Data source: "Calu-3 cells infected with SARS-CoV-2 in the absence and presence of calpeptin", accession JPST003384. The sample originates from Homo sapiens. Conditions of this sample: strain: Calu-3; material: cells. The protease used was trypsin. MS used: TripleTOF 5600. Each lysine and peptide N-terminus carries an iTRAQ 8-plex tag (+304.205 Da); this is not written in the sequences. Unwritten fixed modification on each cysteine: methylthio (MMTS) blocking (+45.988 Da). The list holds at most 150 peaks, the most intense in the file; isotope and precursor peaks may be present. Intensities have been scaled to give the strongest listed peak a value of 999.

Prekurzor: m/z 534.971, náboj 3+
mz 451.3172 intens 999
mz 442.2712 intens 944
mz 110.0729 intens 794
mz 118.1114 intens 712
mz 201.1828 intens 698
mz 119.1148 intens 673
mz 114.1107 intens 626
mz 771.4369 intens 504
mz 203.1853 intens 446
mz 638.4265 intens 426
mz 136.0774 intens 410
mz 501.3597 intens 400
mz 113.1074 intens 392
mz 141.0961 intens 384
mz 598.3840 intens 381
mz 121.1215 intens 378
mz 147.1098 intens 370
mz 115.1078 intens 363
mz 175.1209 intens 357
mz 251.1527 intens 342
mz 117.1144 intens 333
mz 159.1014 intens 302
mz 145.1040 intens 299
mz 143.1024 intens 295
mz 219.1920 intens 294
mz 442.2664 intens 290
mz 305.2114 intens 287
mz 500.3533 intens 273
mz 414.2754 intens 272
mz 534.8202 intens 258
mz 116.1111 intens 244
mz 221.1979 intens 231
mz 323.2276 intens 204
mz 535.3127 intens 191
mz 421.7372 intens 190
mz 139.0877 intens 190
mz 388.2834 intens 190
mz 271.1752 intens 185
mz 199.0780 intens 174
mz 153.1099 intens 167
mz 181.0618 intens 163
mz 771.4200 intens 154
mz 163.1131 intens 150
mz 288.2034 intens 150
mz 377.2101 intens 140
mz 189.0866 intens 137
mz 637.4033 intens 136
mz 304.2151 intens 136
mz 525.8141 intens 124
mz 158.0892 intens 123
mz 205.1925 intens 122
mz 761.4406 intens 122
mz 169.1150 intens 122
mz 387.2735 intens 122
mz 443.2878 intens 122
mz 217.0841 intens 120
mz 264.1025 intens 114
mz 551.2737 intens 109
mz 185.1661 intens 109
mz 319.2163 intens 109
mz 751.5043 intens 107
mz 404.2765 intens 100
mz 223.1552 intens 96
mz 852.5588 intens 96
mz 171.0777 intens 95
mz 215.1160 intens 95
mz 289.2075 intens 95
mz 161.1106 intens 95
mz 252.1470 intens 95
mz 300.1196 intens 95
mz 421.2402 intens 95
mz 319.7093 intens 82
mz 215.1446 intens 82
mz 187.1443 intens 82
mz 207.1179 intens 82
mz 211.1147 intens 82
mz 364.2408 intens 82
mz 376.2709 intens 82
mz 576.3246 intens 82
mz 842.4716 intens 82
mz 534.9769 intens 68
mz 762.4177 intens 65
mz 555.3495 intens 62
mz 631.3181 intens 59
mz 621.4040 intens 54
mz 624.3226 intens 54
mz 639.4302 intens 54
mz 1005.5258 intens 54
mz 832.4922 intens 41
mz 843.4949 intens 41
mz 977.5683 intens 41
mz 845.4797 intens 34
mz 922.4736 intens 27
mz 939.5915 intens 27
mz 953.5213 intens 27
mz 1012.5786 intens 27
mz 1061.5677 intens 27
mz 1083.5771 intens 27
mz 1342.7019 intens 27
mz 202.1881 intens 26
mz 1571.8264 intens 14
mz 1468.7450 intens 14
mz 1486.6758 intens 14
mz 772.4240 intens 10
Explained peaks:
110.0729	immonium H
113.1074	reporter
114.1107	reporter
115.1078	reporter
116.1111	reporter
117.1144	reporter
118.1114	reporter
119.1148	reporter
121.1215	reporter
136.0774	immonium Y
305.2114	tag ion
377.2101	b(4)-H2O++
414.2754	a(1)
421.7372	b(5)++
442.2712	b(1)
451.3172	y(1)
534.9769	precursor+++
555.3495	b(2)
598.3840	y(2)
761.4406	y(3)
771.4369	b(4)
832.4922	y(4)
842.4716	b(5)
1005.5258	b(6)
Top candidate: HLTDAYFK (confidence 0.99)
Mods: only the fixed ones
Cleavages seen: 6 of 7
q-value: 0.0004
Protein: Large ribosomal subunit protein eL6 (RPL6, Q02878)
Precursor neutral mass: 1601.891 Da
Residues whose order the peaks leave open: T3-D4